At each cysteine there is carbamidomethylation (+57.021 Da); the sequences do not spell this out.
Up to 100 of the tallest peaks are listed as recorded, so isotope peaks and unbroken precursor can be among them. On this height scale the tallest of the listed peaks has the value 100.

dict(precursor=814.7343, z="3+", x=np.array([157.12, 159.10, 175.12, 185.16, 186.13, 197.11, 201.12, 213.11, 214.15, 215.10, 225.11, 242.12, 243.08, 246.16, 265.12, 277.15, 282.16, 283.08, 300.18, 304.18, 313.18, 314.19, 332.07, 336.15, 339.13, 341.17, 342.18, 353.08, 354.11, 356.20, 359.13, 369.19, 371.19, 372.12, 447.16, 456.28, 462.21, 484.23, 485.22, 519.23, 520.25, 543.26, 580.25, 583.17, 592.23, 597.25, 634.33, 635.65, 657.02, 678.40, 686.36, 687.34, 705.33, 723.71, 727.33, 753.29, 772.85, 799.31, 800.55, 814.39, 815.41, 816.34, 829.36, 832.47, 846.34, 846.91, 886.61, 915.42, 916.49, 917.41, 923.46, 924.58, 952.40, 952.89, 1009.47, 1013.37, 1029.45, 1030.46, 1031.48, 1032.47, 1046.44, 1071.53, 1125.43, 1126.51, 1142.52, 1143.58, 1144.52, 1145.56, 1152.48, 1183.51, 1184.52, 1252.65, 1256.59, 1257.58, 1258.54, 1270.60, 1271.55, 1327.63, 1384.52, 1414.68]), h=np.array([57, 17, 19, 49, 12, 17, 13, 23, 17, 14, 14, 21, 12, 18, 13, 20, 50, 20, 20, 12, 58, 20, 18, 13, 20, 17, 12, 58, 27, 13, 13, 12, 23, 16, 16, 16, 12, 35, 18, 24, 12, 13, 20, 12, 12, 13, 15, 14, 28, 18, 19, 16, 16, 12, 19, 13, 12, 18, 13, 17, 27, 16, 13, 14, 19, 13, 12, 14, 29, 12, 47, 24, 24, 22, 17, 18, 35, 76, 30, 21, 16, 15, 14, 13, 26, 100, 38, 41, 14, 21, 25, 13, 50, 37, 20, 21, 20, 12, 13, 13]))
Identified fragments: 157.12 [a2], 159.10 [Imm-W], 185.16 [b2], 246.16 [y2], 313.18 [b3], 353.08 [y6^2], 359.13 [y3], 519.23 [y4], 592.23 [y10^2], 634.33 [y5], 705.33 [y6], 915.42 [y8-17], 1029.45 [y9-17], 1046.44 [y9], 1183.51 [y10], 1270.60 [y11], 1271.55 [y11 M+1]
Likeliest peptide: AIQLNPDFSWSHNNLADCLVK
Conf.: 99%
Elemental formula: C108H164N30O33S
Error: +0.5 ppm
Explained intensity: 21%
Bonds covered: 10 of 20
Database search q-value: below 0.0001
Protein: Glycosyl transferase, family 2 (Tery_2707, Q111C8)
Residues: 584-604

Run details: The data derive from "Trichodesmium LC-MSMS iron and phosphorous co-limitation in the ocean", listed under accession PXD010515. Sample: Trichodesmium erythraeum IMS101. The sample: strain: IMS101. Enzyme: trypsin. The instrument in this experiment was Orbitrap Fusion. Fragment tolerance: 0.5 m/z.